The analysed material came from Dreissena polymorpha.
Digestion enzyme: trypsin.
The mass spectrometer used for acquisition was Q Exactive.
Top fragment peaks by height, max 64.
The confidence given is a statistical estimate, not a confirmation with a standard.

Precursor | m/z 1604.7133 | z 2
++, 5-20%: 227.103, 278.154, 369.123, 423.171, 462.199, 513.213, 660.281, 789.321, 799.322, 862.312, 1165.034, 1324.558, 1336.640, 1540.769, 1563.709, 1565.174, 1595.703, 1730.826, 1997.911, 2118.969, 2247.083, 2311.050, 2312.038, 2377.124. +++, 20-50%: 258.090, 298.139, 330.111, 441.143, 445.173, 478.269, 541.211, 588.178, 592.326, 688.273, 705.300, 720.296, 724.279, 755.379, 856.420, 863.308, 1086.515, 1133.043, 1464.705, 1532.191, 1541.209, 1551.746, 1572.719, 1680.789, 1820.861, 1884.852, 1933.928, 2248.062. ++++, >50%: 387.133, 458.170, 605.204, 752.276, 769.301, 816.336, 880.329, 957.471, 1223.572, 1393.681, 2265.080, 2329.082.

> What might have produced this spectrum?
C(cam)PESMFQPSFLGM(ox)ESAGIHETTYNSIMK (confident, 99%)

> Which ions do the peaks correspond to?
278.154 (y2 +MK), 478.269 (y4 +SI), 755.379 (y6 +YN), 856.420 (y7 +T), 957.471 (y8 +T), 1086.515 (y9 +E), 1223.572 (y10 +H), 1336.640 (y11 +I), 1393.681 (y12 +G), 1464.705 (y13 +A), 1551.746 (y14 +S), 1680.789 (y15 +E), 1884.852 (y17 +GM(ox)), 1997.911 (y18 +L), 2329.082 (y21 +PSF), 1165.034 (y21²⁺), 258.090 (b2 +C(cam)P), 387.133 (b3 +E), 605.204 (b5 +SM), 752.276 (b6 +F), 880.329 (b7 +Q), 1324.558 (b11), 1933.928 (y18-CH4SO), 2265.080 (y21-CH4SO), 2311.050 (y21-H2O), 2312.038 (y21-NH3), 1133.043 (y21-CH4SO²⁺), 369.123 (b3-H2O), 862.312 (b7-H2O), 863.308 (b7-NH3), 724.279 (a6), 1572.719 (precursor-CH4SO²⁺), 1595.703 (precursor-H2O²⁺), 227.103 (internal-PE), 445.173 (internal-PESM), 720.296 (internal-PESMFQ)

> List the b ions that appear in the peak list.
b2, b3, b5, b6, b7 and b11.

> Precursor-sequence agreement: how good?
That is an error of +3.1 ppm, since the calculated m/z is 1604.7083.

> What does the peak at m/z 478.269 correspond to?
The peak at m/z 478.269 is y4: the last 4 residues (SIMK), charge 1+.

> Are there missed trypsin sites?
No missed cleavages.